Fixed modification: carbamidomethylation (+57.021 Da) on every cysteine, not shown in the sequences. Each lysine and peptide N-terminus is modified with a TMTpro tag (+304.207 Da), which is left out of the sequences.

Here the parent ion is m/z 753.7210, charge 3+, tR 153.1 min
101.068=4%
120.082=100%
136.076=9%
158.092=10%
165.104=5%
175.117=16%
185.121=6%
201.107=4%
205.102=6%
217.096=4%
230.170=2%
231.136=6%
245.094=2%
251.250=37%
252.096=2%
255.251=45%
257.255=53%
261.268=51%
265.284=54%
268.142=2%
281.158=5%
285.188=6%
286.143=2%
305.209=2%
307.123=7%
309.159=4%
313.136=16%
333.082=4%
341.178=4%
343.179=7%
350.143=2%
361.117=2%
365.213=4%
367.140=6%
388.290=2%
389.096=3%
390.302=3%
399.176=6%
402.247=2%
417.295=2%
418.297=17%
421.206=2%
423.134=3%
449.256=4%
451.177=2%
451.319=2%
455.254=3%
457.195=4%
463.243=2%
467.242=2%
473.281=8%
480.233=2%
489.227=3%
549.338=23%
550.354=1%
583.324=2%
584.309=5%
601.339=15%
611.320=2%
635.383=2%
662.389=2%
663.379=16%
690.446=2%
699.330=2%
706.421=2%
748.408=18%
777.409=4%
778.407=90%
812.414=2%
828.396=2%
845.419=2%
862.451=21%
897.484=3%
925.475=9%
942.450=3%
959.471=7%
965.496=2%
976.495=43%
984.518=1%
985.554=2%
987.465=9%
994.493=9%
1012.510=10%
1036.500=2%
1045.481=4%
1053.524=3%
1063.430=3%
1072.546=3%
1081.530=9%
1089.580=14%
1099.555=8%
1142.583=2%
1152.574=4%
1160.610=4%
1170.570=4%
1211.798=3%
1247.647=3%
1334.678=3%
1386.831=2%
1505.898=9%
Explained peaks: 175.117 y1, 402.247 y3, 473.281 y4, 601.339 y5, 748.408 y6, 862.451 y7, 976.495 y8, 1089.580 y9, 1160.610 y10, 1247.647 y11, 1334.678 y12, 418.297 b1, 549.338 b2, 663.379 b3, 778.407 b4, 925.475 b5, 1012.510 b6, 1170.570 b8, 158.092 y1-NH3, 584.309 y5-NH3, 845.419 y7-NH3, 959.471 y8-NH3, 480.233 y8-NH3^2+, 1072.546 y9-NH3, 994.493 b6-H2O, 1081.530 b7-H2O, 1152.574 b8-H2O, 390.302 a1, 635.383 a3, 897.484 a5, 984.518 a6, 1142.583 a8, 361.117 int(MND), 120.082 F immonium
Proposed peptide: LMNDFSSALNNFQAVQR [secure]
Formula: C92[13C]7H156N26[15N]2O30S
Monoisotopic mass: 2258.1438 Da
Explained intensity: 51%
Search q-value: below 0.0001
Organism: Cricetulus griseus
Precursor neutral mass: 2258.141 Da
Order taken from the database: V15-Q16

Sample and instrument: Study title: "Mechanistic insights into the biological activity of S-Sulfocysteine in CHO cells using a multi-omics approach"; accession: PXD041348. The sample originates from Cricetulus griseus. Sample details: run type: fraction series; strain: CHO-K1 GS; material: cells; extract: tryptic peptides, high pH reversed-phase fraction; fraction: fraction 4. The proteins underwent trypsin digestion. Instrument used: timsTOF Pro.